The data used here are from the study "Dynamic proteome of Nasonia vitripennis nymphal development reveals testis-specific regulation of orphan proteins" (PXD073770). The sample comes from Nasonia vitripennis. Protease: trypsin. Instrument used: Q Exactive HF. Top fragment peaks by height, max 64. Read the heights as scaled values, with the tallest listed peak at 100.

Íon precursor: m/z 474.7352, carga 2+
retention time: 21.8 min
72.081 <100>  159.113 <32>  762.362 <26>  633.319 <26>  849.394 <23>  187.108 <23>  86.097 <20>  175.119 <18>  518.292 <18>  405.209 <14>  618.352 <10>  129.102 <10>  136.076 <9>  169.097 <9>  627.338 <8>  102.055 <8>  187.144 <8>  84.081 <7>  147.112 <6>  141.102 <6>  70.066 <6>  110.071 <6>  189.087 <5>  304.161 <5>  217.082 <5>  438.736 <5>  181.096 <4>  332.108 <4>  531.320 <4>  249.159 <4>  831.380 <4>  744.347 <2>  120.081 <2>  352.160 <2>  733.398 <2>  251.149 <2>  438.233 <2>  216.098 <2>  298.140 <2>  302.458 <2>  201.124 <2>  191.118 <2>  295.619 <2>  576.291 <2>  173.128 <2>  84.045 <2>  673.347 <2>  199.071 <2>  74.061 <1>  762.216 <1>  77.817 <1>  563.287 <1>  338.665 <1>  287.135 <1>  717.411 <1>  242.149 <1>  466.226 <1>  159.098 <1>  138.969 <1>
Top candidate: VSEDLTER, confident
PTMs: none | Calculated mass: 947.4560 Da | Precursor mass error: -0.2 ppm | Backbone bonds with an ion: 7 of 7 | Protein match: Prohibitin (100114121, A0A7M7QX96)
Fragment ions: 72.08 [imm V] | 74.06 [imm T] | 84.05 [imm E-H2O] | 86.10 [imm L/I] | 102.06 [imm E] | 159.11 [a2] | 169.10 [b2-H2O] | 175.12 [y1] | 187.11 [b2] | 189.09 [internal SE-CO] | 199.07 [internal SE-H2O] | 217.08 [internal SE] | 287.14 [y2-NH3] | 298.14 [b3-H2O] | 304.16 [y2] | 332.11 [internal SED] | 405.21 [y3] | 466.23 [p-NH3²⁺] | 518.29 [y4] | 633.32 [y5] | 744.35 [y6-H2O] | 762.36 [y6] | 831.38 [y7-H2O] | 849.39 [y7]